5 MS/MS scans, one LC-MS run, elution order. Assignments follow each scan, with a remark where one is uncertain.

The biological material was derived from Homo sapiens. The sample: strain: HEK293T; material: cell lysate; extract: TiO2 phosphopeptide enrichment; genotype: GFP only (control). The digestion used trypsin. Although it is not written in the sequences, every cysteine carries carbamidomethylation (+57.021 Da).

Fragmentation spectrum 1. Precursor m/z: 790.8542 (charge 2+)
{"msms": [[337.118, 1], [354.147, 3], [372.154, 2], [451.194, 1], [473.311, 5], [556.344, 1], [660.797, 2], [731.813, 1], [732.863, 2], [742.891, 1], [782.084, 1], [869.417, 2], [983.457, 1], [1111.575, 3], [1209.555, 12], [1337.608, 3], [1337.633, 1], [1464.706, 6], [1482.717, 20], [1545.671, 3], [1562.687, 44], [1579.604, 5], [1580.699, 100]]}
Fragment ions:
b3-H2O 354.147
b3 372.154
b4-H2O 451.194
y4 473.311
y5-H3PO4 556.344
y11-NH3++ 660.797
y7 869.417
y8 983.457
y10-H3PO4 1111.575
y10 1209.555
y11 1337.608
precursor 1580.699
Likeliest peptide: ENQPENSQT[Phospho]PTKK
Assignment confidence: favoured
Could also be: ENQPENS[Phospho]QTPTKK (outside chance)
Localization is not certain.
Protein: Cell division cycle protein 20 homolog (CDC20, Q12834)
Neutral mass: 1579.694 Da

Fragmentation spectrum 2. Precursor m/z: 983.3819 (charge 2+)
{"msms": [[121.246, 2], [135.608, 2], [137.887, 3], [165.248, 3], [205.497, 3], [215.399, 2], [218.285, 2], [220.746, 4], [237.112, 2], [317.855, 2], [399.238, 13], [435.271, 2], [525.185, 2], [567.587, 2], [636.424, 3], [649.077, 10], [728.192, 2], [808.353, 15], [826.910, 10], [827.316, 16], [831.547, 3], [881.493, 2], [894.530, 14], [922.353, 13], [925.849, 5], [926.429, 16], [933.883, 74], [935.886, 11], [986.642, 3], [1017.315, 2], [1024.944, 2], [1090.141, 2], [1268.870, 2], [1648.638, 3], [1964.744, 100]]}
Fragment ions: none made
Likeliest peptide: unassigned
Neutral mass: 1964.749 Da

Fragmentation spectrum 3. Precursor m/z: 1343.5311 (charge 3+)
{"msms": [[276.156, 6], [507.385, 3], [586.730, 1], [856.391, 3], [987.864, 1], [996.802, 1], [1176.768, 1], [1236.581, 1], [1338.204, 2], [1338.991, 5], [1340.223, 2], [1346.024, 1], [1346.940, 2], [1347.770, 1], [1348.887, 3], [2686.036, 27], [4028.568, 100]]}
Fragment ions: none made
Likeliest peptide: no confident match
Neutral mass: 4027.571 Da

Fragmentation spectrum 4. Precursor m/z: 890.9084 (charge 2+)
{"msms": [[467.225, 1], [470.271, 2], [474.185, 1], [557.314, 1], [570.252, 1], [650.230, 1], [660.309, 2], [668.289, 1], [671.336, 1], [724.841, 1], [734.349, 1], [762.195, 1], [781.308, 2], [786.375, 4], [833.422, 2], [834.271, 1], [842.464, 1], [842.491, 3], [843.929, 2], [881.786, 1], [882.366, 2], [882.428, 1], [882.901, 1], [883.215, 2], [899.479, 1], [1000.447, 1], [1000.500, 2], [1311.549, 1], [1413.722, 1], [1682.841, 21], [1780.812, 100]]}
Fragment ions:
b8 786.375
y7 882.366
b9-NH3 882.428
b9 899.479
precursor 1780.812
Likeliest peptide: GGIM[Oxidation]APKDIMTNT[Phospho]HAK
Assignment confidence: outside chance
Could also be: GGIM[Oxidation]APKDIMT[Phospho]NTHAK (outside chance)
Localization is not certain.
Neutral mass: 1779.802 Da

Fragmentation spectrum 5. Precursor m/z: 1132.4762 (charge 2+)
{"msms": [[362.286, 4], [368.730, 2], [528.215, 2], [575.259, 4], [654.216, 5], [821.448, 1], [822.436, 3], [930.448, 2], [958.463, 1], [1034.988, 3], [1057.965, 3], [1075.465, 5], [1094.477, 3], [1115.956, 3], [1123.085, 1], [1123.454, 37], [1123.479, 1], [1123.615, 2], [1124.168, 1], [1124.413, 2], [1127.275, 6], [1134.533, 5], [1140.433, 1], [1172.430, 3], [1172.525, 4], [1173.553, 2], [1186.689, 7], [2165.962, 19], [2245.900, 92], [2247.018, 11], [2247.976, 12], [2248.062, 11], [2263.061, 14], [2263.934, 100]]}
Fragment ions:
b5 654.216
y7 821.448
y9 1075.465
precursor-H2O++ 1123.454
b9-NH3 1172.430
y10 1172.525
precursor 2263.934
Likeliest peptide: QRS[Phospho]SDYQFPSS[Phospho]PFTDTLK
Assignment confidence: outside chance
Could also be: QRSS[Phospho]DYQFPSS[Phospho]PFTDTLK (outside chance); QRSSDY[Phospho]QFPSS[Phospho]PFTDTLK (outside chance); QRSSDY[Phospho]QFPS[Phospho]SPFTDTLK (outside chance)
Localization is not certain.
Neutral mass: 2262.938 Da